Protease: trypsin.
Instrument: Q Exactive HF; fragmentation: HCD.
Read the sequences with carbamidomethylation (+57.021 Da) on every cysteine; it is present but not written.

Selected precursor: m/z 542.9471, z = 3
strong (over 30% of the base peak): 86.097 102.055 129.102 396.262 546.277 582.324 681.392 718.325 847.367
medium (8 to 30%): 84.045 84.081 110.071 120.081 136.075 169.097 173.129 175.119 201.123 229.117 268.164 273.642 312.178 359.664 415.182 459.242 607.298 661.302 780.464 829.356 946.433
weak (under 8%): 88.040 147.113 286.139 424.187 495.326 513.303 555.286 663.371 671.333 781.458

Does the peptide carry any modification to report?
No, none to report.

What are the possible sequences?
DGIKPAVVEGDSFHR
How sure: 0.99

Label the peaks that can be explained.
immonium E-H2O: 84.05
immonium K-NH3: 84.08
immonium L/I: 86.10
a1+: 88.04
immonium E: 102.06
immonium H: 110.07
immonium F: 120.08
internal PA: 169.10
y1+: 175.12
internal VE-CO: 201.12
internal VE: 229.12
internal PAV: 268.16
y4++: 273.64
b3+: 286.14
y2+: 312.18
y6++: 359.66
internal GIKP: 396.26
y7-H2O++: 415.18
y7++: 424.19
y3+: 459.24
y4+: 546.28
b6+: 582.32
y11++: 607.30
y5+: 661.30
b7+: 681.39
y6+: 718.33
b8+: 780.46
y7-H2O+: 829.36
y7+: 847.37
y8+: 946.43

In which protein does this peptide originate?
Phosphoribulokinase (JAZ07_12800, A0A9E4KE05, Candidatus Thiodiazotropha), residues 32 to 46.

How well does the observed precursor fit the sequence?
theoretical_mz=542.9460; error=+2.0 ppm.

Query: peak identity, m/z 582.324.
m/z: 582.324 | Ion: b6+ | Description: the first 6 residues (DGIKPA), charge 1+